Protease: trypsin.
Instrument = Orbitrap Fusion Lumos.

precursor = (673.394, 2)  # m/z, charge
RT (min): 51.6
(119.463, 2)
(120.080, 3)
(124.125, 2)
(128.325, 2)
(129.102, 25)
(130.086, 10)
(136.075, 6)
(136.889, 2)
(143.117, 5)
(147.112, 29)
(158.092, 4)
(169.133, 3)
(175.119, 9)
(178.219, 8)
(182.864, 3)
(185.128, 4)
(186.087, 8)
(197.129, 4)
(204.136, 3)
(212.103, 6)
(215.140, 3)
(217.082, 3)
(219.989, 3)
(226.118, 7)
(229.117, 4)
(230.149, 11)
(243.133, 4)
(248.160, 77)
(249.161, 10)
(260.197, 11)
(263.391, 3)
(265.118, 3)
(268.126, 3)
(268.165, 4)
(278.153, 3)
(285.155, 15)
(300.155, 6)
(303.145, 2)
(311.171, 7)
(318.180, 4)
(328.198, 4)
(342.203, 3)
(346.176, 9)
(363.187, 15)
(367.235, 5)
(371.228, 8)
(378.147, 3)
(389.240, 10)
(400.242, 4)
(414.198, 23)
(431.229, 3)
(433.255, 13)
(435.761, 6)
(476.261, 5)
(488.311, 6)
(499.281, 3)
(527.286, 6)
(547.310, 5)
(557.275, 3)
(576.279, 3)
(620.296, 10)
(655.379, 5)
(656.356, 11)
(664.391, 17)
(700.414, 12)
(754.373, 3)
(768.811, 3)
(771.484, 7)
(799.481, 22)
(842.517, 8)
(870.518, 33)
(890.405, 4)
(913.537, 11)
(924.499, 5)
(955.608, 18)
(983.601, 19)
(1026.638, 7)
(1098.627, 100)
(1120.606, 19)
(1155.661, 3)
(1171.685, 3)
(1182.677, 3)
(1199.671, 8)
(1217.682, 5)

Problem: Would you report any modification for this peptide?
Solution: Nope.

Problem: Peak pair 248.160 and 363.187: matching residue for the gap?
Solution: Observed difference: 115.027. Matching residue: aspartate (D). Residue mass: 115.027.

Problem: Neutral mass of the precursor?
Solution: In daltons, 1344.773, from (m/z − 1.00728) × 2.

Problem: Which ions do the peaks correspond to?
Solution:
  1098.627 b10
  248.160 y2
  870.518 b8
  147.112 y1
  129.102 y1-H2O
  799.481 b7
  983.601 b9
  955.608 a9
  664.391 precursor-H2O++
  363.187 y3
  433.255 b3
  700.414 b6
  230.149 y2-H2O
  913.537 y9
  130.086 y1-NH3
  249.161 a2
  842.517 a8
  1199.671 b11
  771.484 a7
  136.075 Imm-Y
  435.761 b8++
  300.155 internal ALD
  547.310 y5
  367.235 internal PVAV
  400.242 b7++
  229.117 internal LD
  185.128 internal AL
  197.129 internal PV
  268.165 internal PVA
  1171.685 a11
  217.082 internal DT
  169.133 internal PV-CO

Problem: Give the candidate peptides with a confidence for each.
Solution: {"LYRPVAVALDTK": "99%"}

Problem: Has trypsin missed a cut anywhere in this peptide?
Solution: Missed cleavages: none.

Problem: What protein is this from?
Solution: Pyruvate kinase PKM (PKM, P14618), residues 104 to 115.

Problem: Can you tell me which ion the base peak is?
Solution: m/z 1098.627: b10, the first 10 residues (LYRPVAVALD), charge 1+.